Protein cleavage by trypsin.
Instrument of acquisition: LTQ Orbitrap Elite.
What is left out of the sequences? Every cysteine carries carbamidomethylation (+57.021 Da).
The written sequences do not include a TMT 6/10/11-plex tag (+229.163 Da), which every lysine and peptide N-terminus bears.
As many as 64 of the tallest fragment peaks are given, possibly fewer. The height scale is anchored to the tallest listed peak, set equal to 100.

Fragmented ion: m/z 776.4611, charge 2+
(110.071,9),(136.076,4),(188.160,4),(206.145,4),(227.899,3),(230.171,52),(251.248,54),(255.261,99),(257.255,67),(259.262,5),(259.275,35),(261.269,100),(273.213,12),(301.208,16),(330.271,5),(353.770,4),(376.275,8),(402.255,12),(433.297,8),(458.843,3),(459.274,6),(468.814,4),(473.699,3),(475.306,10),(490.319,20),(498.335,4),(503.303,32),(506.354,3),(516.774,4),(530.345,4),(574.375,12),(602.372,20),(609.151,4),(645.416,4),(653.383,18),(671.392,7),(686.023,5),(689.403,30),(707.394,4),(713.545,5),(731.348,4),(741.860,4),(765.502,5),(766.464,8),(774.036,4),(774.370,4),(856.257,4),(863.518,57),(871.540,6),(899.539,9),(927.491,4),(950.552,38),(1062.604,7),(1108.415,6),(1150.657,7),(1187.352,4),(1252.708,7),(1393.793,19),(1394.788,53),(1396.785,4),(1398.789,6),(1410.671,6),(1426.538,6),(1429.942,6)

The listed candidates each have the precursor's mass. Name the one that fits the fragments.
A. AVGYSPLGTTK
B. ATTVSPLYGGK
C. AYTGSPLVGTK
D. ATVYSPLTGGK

ATTVSPLYGGK, candidate B.

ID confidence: firm, 99%
Fragment ions:
376.275  y1 +K
433.297  y2 +G
490.319  y3 +G
653.383  y4 +Y
766.464  y5 +L
863.518  y6 +P
950.552  y7 +S
1150.657  y9 +TV
301.208  b1 +A
402.255  b2 +T
503.303  b3 +T
602.372  b4 +V
689.403  b5 +S
899.539  b7 +PL
1062.604  b8 +Y
671.392  b5-H2O
273.213  a1
475.306  a3
574.375  a4
871.540  a7
136.076  Imm-Y
230.171  intact tag